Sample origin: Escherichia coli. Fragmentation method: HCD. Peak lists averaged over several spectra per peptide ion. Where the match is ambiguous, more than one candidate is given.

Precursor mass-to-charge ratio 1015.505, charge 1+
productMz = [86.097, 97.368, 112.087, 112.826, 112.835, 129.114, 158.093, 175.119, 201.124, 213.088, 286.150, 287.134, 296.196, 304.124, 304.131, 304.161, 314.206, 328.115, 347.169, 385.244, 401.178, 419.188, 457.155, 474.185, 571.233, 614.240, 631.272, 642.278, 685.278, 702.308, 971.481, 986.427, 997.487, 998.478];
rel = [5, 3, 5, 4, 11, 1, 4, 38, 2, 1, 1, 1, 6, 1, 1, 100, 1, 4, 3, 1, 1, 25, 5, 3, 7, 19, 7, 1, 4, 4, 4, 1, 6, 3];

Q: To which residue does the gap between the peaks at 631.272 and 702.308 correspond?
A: With a residue mass of 71.037, alanine (A) matches the gap of 71.036.

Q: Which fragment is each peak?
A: y1 +R 175.119, y2 +E 304.161, y3 +D 419.188, y5 +PD 631.272, y6 +A 702.308, b2 +VT 201.124, b3 +I 314.206, b4 +A 385.244, y2-H2O 286.150, y3-H2O 401.178, y5-NH3 614.240, y6-NH3 685.278, prec-H2O 997.487, prec-NH3 998.478, int. PD 213.088, int. PDD 328.115, int. PDDE 457.155, immonium L/I 86.097, immonium R-NH3 112.087, immonium R 129.114

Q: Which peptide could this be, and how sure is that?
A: {"VTIAPDDER": "high"}

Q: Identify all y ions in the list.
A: y1, y2, y3, y5 and y6.

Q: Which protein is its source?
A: tRNA-modifying protein YgfZ (ygfZ, P0ADE8), residues 107 to 115.

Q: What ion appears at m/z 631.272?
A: The signal at m/z 631.272 corresponds to y5, namely the last 5 residues (PDDER), charge 1+.

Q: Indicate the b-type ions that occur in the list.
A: b2, b3 and b4.